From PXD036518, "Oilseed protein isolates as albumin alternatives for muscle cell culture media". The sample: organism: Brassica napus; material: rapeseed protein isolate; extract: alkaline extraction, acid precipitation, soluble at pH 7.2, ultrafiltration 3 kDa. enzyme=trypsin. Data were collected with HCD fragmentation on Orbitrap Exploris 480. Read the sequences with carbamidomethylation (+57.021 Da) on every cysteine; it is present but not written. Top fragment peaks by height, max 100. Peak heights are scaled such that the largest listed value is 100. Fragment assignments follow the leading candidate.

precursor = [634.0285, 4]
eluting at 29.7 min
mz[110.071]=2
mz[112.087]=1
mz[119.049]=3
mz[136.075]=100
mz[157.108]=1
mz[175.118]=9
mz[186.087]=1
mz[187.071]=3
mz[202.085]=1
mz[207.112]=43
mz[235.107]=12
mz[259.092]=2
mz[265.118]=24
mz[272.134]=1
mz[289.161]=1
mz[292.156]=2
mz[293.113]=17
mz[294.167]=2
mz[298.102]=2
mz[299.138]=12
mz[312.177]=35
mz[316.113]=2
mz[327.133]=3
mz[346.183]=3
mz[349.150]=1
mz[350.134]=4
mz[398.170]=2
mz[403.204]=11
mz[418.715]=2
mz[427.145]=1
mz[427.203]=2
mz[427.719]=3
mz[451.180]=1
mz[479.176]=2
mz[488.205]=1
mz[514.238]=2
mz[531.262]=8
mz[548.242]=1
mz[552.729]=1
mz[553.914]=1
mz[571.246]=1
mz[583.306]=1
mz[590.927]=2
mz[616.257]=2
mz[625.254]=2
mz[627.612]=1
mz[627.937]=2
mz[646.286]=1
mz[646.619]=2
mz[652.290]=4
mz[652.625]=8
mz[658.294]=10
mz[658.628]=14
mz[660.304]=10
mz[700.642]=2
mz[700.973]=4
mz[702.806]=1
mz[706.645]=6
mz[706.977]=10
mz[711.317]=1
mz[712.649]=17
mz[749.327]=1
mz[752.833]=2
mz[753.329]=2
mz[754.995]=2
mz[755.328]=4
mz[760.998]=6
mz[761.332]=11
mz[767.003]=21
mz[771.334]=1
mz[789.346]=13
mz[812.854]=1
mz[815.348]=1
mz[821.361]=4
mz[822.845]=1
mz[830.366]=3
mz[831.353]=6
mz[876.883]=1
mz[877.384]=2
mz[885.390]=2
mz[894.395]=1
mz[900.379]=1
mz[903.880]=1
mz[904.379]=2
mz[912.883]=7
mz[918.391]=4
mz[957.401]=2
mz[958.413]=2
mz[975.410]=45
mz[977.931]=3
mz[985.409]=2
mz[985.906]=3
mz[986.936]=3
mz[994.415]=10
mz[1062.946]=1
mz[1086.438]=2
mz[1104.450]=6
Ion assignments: 175.118 y1 +R | 312.177 y2 +H | 427.203 y3 +D | 583.306 y4 +R | 292.156 y4^2+ | 427.719 y6^2+ +RD | 711.317 y11^2+ | 830.366 y13^2+ +HT | 553.914 y13^3+ | 894.395 y14^2+ +Q | 986.936 y16^2+ +GQ | 658.294 y16^3+ | 712.649 y17^3+ +Y | 767.003 y18^3+ +Y | 821.361 y19^3+ +Y | 235.107 b2 +AY | 398.170 b3 +Y | 918.391 b15^2+ | 157.108 y1-18 | 294.167 y2-18 | 418.715 y6-18^2+ | 702.806 y11-17^2+ | 752.833 y12-18^2+ | 753.329 y12-17^2+ | 885.390 y14-18^2+ | 977.931 y16-18^2+ | 207.112 a2 | 186.087 internal GQ | 187.071 internal GE | 259.092 internal EE | 272.134 internal DR | 298.102 internal GEE-18 | 299.138 internal YY-28 | 316.113 internal GEE | 327.133 internal YY | 349.150 internal YGQ | 110.071 imm H | 112.087 imm R-17 | 136.075 imm Y | 658.628 y16^3+ M+1
Peptide candidates:
1. AYYYGQQHTGEEHDRDRDHR, 99%
Calculated mass: 2532.0915 Da
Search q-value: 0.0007
Species: Brassica napus